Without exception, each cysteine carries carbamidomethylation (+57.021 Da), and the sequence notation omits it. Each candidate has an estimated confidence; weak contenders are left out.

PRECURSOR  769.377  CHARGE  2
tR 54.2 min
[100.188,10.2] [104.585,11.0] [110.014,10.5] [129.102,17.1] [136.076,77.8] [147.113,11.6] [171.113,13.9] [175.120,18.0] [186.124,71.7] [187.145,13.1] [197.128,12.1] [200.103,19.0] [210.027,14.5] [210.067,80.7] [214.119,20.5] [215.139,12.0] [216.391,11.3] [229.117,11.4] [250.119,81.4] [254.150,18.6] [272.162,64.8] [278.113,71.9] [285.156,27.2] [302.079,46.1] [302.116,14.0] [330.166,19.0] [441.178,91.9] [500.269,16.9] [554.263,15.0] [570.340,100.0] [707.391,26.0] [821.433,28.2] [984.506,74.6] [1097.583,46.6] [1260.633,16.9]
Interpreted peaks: 136.08 is imm(Y), 175.12 is y(1), 250.12 is a(2), 278.11 is b(2), 441.18 is b(3), 554.26 is b(4), 570.34 is y(5), 707.39 is y(6), 821.43 is y(7), 984.51 is y(8), 1097.58 is y(9), 1260.63 is y(10)
Peptide matches:
- NYYIYNHPANIR	99%
Mods: none; Explained intensity: 54%; Bonds covered: 7 of 11; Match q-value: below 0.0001; Organism: Liquorilactobacillus hordei; Neutral mass: 1536.739 Da

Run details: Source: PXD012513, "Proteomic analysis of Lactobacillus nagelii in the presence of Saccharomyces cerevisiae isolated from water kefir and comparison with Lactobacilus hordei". Conditions of this sample: organism: Liquorilactobacillus hordei; strain: TMW 1.1822; material: whole culture cells; treatment: none (single culture); time: 10 hour; medium: water kefir medium. The peptides come from proteins digested with trypsin. Instrument and fragmentation method: Q Exactive HF, HCD.